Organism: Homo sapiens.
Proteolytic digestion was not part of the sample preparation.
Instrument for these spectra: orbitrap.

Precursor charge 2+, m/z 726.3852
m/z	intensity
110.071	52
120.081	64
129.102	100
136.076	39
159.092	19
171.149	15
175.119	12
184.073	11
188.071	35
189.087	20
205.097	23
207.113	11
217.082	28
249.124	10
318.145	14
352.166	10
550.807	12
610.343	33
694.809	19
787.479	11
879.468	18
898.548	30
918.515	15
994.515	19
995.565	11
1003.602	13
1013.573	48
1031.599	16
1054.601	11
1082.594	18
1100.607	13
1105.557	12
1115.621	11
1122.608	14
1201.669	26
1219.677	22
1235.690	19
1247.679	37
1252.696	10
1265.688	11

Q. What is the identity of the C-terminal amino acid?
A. The residue is tryptophan (W).

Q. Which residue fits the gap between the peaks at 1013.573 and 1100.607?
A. Gap of 87.034 observed, consistent with residue mass 87.032 for serine (S).

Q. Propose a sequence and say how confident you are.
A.
#1 SEIKRVGKDSFW (prob. 0.99)

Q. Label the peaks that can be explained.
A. y1+ (205.097); y2+ (352.166); y8+ (994.515); y9+ (1122.608); y10+ (1235.690); b2+ (217.082); b8+ (898.548); b9+ (1013.573); b10+ (1100.607); b10++ (550.807); b11+ (1247.679); b9-H2O+ (995.565); b10-H2O+ (1082.594); a2+ (189.087); a11+ (1219.677); immonium F (120.081); immonium W (159.092)